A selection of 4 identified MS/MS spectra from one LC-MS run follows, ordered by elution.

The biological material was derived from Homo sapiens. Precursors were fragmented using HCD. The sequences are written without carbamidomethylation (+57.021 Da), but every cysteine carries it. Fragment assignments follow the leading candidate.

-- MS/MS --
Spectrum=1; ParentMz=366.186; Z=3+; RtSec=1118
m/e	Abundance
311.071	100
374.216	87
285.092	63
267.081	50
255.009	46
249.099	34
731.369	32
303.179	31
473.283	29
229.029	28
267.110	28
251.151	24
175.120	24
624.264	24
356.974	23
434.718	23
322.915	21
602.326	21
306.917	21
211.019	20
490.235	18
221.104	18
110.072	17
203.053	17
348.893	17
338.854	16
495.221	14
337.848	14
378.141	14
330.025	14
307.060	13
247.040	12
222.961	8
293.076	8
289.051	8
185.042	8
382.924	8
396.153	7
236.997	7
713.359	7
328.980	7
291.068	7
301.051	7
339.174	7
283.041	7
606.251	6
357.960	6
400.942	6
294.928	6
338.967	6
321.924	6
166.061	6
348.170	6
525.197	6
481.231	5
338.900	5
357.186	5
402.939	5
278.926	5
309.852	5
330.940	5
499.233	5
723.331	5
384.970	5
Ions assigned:
110.072	imm. H
175.120	y1
303.179	y2
348.170	b3-H2O
357.186	y3-NH3
374.216	y3
378.141	internal EHE-H2O
396.153	internal EHE
434.718	y7++
473.283	y4
490.235	y8-H2O++
495.221	b4
525.197	internal EHEE
602.326	y5
606.251	b5-H2O
624.264	b5
713.359	y6-H2O
723.331	b6
731.369	y6
Candidates, best first: {"VEHEEVAQR": "99%"}
Modified residues: none | Calculated mass: 1095.5309 Da | Observed mass: 1095.536 Da

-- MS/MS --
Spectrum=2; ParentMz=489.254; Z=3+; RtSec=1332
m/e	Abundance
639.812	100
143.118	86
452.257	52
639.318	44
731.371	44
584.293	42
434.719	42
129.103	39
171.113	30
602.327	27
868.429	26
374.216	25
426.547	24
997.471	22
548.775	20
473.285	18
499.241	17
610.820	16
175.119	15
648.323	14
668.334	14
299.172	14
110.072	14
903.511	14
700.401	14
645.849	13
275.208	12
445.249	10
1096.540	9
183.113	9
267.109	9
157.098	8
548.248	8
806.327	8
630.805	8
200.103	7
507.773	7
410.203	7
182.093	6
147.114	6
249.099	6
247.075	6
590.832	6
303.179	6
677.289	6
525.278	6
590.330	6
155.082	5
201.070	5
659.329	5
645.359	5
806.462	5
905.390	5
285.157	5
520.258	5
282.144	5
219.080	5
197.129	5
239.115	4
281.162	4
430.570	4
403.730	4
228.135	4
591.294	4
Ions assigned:
110.072	imm. H
143.118	a2
171.113	b2
175.119	y1
200.103	internal QA
228.135	internal VQ
239.115	internal EH-CO
249.099	internal EH-H2O
267.109	internal EH
281.162	b3-H2O
282.144	b3-NH3
299.172	b3
303.179	y2
374.216	y3
434.719	y7++
473.285	y4
499.241	y8++
548.775	y9++
584.293	y10++
602.327	y5
639.318	y11-H2O++
639.812	y11-NH3++
648.323	y11++
731.371	y6
868.429	y7
997.471	y8
1096.540	y9
Candidates, best first: {"AVQAVEHEEVAQR": "99%"}
Modified residues: none | Calculated mass: 1464.7321 Da | Observed mass: 1464.740 Da

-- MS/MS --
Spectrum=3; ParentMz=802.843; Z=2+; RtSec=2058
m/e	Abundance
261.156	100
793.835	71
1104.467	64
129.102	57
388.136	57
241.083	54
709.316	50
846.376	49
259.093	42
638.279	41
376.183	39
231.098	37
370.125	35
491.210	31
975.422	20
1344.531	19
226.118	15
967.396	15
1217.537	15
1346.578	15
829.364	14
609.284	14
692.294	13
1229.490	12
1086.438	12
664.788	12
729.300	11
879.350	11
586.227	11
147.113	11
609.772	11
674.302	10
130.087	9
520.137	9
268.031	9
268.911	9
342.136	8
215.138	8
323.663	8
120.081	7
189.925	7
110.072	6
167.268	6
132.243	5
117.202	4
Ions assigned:
110.072	imm. H
120.081	imm. F
129.102	y1-H2O
130.087	y1-NH3
147.113	y1
231.098	a2
241.083	b2-H2O
259.093	b2
261.156	y2
370.125	b3-H2O
376.183	y3
388.136	b3
491.210	y4
609.284	y10++
638.279	y5
664.788	y11-H2O++
692.294	y6-NH3
709.316	y6
793.835	precursor-H2O++
846.376	y7
967.396	b8
975.422	y8
1086.438	y9-H2O
1104.467	y9
1217.537	y10
1229.490	b10
1344.531	b11
1346.578	y11
Candidates, best first: {"EEEIEEHAFDDNK": "99%"}
Modified residues: none | Calculated mass: 1603.6638 Da | Observed mass: 1603.671 Da

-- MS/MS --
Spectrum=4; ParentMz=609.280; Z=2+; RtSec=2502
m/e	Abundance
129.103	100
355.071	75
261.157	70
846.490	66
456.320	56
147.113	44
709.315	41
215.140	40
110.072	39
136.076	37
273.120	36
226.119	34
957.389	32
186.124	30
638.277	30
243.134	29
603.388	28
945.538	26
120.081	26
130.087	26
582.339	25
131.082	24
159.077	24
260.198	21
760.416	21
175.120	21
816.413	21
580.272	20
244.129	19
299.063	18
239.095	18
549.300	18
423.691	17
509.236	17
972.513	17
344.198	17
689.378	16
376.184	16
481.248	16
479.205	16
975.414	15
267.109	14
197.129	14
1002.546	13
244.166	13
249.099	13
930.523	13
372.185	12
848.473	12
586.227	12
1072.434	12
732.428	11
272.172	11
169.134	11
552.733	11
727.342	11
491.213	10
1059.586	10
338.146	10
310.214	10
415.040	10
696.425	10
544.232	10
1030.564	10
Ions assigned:
110.072	imm. H
120.081	imm. F
129.103	y1-H2O
130.087	y1-NH3
147.113	y1
215.140	a2
243.134	b2
244.129	y2-NH3
261.157	y2
338.146	internal EHA
376.184	y3
423.691	y7++
479.205	b8++
491.213	y4
509.236	b4
552.733	y9++
580.272	b5
638.277	y5
709.315	y6
727.342	b6
957.389	b8
975.414	y8
Candidates, best first: {"IEEHAFDDNK": "99%"}
Modified residues: none | Calculated mass: 1216.5360 Da | Observed mass: 1216.545 Da